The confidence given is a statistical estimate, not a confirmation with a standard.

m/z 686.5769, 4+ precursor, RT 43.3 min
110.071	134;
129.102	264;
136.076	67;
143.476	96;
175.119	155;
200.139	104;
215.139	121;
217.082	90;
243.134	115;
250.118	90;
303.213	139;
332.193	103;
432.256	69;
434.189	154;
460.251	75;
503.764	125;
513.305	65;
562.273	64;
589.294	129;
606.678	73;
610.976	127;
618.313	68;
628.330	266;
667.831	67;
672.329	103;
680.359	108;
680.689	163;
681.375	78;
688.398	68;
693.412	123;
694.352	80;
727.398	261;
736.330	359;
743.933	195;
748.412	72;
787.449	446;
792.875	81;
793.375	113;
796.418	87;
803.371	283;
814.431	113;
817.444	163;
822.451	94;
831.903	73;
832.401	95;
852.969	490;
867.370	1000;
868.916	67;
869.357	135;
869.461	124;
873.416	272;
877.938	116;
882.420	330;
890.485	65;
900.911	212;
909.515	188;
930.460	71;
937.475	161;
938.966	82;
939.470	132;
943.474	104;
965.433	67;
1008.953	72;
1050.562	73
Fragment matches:
| m/z | ion |
|---|---|
| 332.193 | y3+ |
| 460.251 | y4+ |
| 589.294 | y5+ |
| 736.330 | y6+ |
| 867.370 | y7+ |
| 434.189 | y7++ |
| 792.875 | y13++ |
| 900.911 | y15++ |
| 965.433 | y16++ |
| 1008.953 | y17++ |
| 200.139 | b2+ |
| 513.305 | b5+ |
| 628.330 | b6+ |
| 727.398 | b7+ |
| 814.431 | b8+ |
| 943.474 | b9+ |
| 831.903 | b15++ |
| 882.420 | b16++ |
| 938.966 | b17++ |
| 129.102 | y1-H2O+ |
| 672.329 | y6-CH4SO+ |
| 803.371 | y7-CH4SO+ |
| 868.916 | y15-CH4SO++ |
| 796.418 | b8-H2O+ |
| 873.416 | b16-H2O++ |
| 215.139 | int(TI) |
| 217.082 | int(SE) |
| 243.134 | int(EL) |
| 793.375 | y13++ 13C |
| 832.401 | b15++ 13C |
| 939.470 | b17++ 13C |
Likeliest peptide: AKAELDVSESELKDM(ox)TIMM(ox)EQGQK
Estimated confidence: 0.90
Competing matches: AKAELDVSESELKDM(ox)TIM(ox)MEQGQK (confidence 0.10)
The site of the modification is ambiguous.
Monoisotopic mass: 2742.2762 Da | Matched intensity: 56% | Backbone bonds with an ion: 14 of 23 | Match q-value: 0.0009 | Protein: Chromosome condensation protein dpy-27 (dpy-27, P48996) | Location: 504-527 | Protein's organism: Caenorhabditis elegans

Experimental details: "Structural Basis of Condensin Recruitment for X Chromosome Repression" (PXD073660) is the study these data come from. Derived from Caenorhabditis elegans. Recorded for this sample: treatment: BS3 cross-linking; dose: 0.5 mM BS3; extract: in-gel trypsin digest of cross-linked bands. The digesting enzyme was trypsin. Recorded on Orbitrap Ascend.